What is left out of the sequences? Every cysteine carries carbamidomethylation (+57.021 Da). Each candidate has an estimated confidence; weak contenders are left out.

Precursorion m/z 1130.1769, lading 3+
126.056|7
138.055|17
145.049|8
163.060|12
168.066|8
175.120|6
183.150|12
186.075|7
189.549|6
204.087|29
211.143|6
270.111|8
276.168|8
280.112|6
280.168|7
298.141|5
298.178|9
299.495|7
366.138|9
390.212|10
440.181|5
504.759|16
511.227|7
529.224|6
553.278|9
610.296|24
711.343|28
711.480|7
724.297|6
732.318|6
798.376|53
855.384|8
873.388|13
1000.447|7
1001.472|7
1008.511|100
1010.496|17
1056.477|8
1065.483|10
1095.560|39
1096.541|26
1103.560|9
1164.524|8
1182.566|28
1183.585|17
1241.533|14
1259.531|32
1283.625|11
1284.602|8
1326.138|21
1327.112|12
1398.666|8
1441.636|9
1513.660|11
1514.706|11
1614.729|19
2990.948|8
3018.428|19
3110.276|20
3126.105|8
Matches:
1) DGPSTASSGLGAEEPLSSMTDDTSSPLSTGYNTR, almost certain, 99%
Calculated monoisotopic mass: 3387.4896 Da
Order not shown by the fragments: D1-P3, S4-A6, S7-L10, G11-A12, P15-M19, P26-L27
Peak labels: 175.120 y1; 183.150 int(PL-CO); 211.143 int(PL); 270.111 b3; 276.168 y2; 280.168 int(PLS-H2O); 298.178 int(PLS); 390.212 y3; 440.181 b5-H2O; 504.759 y9^2; 529.224 b6; 553.278 y4; 610.296 y5; 711.343 y6; 798.376 y7; 855.384 b10-H2O; 873.388 b10; 1001.472 b12; 1008.511 y9; 1056.477 y20-H2O^2; 1065.483 y20^2; 1095.560 y10; 1182.566 y11; 1241.533 b14-H2O; 1259.531 b14; 1283.625 y12; 1398.666 y13; 1513.660 y14; 1614.729 y15

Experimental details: The analysed material came from Mus musculus. The sample: material: primary myoblasts; genotype: floxed control (Tnf flox); time: 2 days differentiation; extract: cytoplasmic protein fraction. Digestion of the proteins employed trypsin. Instrument = Orbitrap Exploris 480; fragmentation = HCD.